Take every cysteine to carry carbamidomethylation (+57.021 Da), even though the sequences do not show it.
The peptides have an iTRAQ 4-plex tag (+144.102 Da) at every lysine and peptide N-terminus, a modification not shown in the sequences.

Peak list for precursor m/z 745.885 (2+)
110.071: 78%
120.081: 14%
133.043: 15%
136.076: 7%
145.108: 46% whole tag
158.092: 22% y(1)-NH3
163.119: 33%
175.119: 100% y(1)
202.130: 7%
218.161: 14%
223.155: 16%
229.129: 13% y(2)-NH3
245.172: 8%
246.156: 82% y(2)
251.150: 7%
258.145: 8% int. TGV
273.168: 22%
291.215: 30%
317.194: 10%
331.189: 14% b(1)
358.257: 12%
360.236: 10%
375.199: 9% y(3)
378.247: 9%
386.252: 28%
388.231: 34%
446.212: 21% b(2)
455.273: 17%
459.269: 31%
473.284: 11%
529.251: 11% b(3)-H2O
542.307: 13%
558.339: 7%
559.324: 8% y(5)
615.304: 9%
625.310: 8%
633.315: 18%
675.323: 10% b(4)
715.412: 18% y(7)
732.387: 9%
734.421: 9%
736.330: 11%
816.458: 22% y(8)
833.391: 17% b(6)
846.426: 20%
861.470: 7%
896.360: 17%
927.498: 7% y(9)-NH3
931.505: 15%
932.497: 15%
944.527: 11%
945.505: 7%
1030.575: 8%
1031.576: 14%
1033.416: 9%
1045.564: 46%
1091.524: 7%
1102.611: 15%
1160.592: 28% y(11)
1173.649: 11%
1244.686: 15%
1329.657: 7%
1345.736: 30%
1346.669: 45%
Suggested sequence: WDTQTGVIAEAR
Confidence in the match: 99%
Elemental formula: C62[13C]3H103N18[15N]O21
Calculated mass: 1489.7647 Da
Bonds covered: 9 of 11
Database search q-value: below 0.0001
Protein's organism: Mus musculus

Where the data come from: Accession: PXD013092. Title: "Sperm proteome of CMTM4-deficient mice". The biological source of the sample is Mus musculus. Sample conditions: material: sperm; itraq mix: Cmtm4 knockout and wild type. For digestion, trypsin was used. These spectra were measured on Q Exactive.